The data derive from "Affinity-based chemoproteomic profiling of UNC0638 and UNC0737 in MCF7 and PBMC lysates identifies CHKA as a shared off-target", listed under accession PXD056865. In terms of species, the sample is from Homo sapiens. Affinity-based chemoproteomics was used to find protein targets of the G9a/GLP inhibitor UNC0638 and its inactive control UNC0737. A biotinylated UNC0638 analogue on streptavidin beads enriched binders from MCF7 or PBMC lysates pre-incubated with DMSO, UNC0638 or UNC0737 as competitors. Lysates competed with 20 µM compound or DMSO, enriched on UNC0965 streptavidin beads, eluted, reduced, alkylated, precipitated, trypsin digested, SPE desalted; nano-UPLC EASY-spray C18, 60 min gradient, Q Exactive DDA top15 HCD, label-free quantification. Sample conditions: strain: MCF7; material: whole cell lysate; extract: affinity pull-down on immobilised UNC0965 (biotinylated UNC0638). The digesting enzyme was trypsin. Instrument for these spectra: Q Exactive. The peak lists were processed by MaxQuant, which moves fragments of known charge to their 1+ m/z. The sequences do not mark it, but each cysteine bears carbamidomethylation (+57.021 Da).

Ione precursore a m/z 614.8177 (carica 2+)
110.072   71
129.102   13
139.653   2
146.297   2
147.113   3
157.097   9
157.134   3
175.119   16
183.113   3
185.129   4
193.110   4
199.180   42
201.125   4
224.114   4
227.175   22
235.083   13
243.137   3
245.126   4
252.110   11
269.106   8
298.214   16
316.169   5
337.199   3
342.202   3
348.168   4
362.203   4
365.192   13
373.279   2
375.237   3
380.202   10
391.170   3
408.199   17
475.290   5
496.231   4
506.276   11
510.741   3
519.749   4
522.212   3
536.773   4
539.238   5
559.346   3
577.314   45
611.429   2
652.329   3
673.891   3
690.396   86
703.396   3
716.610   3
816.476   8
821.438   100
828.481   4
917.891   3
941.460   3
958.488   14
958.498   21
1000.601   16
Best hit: [Carbamyl]-LNHMLAMLSR
Confidence in the match: high
Molecular formula: C51H89N17O14S2 | Matched intensity: 69% | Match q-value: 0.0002 | Order not shown by the fragments: L8-S9
Peak labels: 821.438 y7, 690.396 y6, 110.072 Imm-H, 577.314 y5, 958.498 y8, 408.199 b3, 175.119 y1, 129.102 a1, 506.276 y4, 252.110 internal NH, 380.202 a3, 157.097 b1, 269.106 internal HM, 539.238 b4, 316.169 internal MLA, 536.773 y9++, 224.114 internal NH-CO, 201.125 internal LS, 245.126 y2-NH3, 185.129 internal LA, 496.231 internal NHML, 391.170 b3-NH3, 652.329 b5, 375.237 y3, 157.134 internal LA-CO, 522.212 b4-NH3, 183.113 internal LS-H2O